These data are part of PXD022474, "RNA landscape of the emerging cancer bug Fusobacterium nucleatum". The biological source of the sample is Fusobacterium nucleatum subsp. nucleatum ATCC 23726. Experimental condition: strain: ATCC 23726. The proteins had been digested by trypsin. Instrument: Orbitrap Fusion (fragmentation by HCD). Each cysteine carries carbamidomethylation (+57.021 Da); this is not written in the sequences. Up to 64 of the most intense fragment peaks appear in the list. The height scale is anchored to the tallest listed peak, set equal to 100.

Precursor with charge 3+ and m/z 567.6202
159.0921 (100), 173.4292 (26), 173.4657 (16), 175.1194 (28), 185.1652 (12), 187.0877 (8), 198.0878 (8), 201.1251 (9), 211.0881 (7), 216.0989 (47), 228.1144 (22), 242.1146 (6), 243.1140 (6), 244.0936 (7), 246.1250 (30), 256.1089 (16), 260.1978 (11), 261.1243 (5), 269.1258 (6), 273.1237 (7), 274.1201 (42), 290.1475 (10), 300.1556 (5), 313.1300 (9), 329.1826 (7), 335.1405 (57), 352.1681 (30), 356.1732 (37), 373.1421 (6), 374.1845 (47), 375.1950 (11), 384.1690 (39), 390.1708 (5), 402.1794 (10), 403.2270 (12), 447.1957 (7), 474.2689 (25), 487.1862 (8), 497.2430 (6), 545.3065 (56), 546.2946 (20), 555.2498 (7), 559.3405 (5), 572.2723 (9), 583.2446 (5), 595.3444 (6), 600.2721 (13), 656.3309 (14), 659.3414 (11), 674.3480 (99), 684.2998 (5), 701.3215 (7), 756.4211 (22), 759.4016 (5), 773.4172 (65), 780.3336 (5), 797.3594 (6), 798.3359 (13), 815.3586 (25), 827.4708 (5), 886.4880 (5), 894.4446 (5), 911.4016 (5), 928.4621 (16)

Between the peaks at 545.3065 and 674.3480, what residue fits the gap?
The two peaks differ by 129.0415; this matches glutamate (E), residue mass 129.0426.

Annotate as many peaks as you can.
m/z 175.12: y1
m/z 290.15: y2
m/z 403.23: y3
m/z 474.27: y4
m/z 545.31: y5
m/z 674.35: y6
m/z 773.42: y7
m/z 216.10: b2
m/z 329.18: b3
m/z 572.27: b6
m/z 701.32: b7
m/z 815.36: b8
m/z 273.12: y2-NH3
m/z 656.33: y6-H2O
m/z 198.09: b2-H2O
m/z 555.25: b6-NH3
m/z 798.34: b8-NH3
m/z 244.09: int(N(+0.98)GA)
m/z 300.16: int(VEA)

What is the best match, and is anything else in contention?
TNIN(+0.98)GAENIVEAAIDR
Probability: 95%

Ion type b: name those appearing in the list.
b2, b3, b6, b7 and b8.

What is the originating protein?
UDP-N-acetylglucosamine 4,6-dehydratase (pseB, D5RFG3), residues 107 to 122.

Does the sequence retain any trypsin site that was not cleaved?
Zero.

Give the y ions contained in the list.
y1, y2, y3, y4, y5, y6 and y7.